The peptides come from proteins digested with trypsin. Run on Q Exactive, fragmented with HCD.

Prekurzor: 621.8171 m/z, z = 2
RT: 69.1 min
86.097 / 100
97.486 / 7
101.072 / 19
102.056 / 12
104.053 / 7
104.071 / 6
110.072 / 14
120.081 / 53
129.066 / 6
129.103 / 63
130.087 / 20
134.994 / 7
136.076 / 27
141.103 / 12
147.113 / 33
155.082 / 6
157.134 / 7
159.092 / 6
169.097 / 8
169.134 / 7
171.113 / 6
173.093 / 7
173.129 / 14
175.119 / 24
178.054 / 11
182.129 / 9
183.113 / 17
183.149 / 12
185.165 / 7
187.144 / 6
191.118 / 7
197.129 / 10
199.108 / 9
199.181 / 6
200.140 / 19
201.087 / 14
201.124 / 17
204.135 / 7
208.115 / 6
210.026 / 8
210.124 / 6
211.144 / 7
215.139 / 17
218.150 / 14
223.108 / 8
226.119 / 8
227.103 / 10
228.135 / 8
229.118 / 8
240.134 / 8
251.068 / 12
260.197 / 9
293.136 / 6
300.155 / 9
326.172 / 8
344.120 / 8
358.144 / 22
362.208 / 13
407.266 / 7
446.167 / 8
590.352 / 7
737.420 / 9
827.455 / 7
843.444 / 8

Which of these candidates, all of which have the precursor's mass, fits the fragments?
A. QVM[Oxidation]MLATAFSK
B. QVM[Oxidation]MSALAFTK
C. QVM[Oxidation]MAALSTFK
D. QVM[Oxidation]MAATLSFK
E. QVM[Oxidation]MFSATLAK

QVM[Oxidation]MFSATLAK, labeled E. Count the b and y ions that match: 3 for A, 3 for B, 3 for C, 3 for D and 5 for E.

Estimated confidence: 85%
Other candidates: QVMM[Oxidation]FSATLAK (prob. 15%)
Marked peaks, taking the likeliest candidate:
86.097 → immonium L/I
101.072 → a1+
104.053 → immonium M
120.081 → immonium F
129.103 → y1-H2O+
130.087 → y1-NH3+
147.113 → y1+
200.140 → a2+
201.124 → y2-NH3+
210.124 → b2-H2O+
218.150 → y2+
228.135 → b2+
358.144 → b3-NH3+
590.352 → y6+
737.420 → y7+